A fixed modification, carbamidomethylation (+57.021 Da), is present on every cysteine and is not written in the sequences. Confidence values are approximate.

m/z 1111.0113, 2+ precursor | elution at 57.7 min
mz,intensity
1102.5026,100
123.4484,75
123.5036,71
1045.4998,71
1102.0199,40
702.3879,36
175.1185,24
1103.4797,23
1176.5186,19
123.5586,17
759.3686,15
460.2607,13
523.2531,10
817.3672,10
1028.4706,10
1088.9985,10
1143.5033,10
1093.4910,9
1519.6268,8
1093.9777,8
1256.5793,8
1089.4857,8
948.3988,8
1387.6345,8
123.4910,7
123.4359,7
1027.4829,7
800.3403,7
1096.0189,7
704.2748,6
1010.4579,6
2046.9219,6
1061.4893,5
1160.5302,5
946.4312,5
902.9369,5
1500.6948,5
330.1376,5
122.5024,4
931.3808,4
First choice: SNQSTGELMLDNNDLERER
Estimated confidence: 99%
Molecular formula: C87H145N29O37S
Monoisotopic mass: 2220.0077 Da
Error: +0.2 ppm
Bond coverage: 11 of 18
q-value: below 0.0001
Neutral mass: 2220.008 Da
Interpreted peaks:
y1	175.1185
b3	330.1376
y3	460.2607
y5	702.3879
b7	704.2748
y12 2+	759.3686
b8-NH3	800.3403
b8	817.3672
y15 2+	902.9369
b9-NH3	931.3808
y16 2+	946.4312
b9	948.3988
y17 2+	1010.4579
y8-H2O	1027.4829
y8-NH3	1028.4706
y8	1045.4998
b10	1061.4893
precursor-NH3 2+	1102.5026
y9-NH3	1143.5033
y9	1160.5302
b11	1176.5186
y10-NH3	1256.5793
y11-NH3	1387.6345
y12-NH3	1500.6948
b14	1519.6268
b18	2046.9219

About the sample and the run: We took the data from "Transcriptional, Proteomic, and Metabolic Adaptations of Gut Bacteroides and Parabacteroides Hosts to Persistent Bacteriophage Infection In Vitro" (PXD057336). Pellets and lyophilized supernatants were lysed in SDS/TEAB, reduced with DTT, alkylated with IAA and trypsin-digested on S-Trap columns. 1D nanoLC-MS/MS ran on a 75 cm C18 column with a 140 min gradient on an Orbitrap Exploris 480, top-15 DDA. Enzyme used for proteolysis: trypsin. MS2 spectra: HCD, acquired on Orbitrap Exploris 480.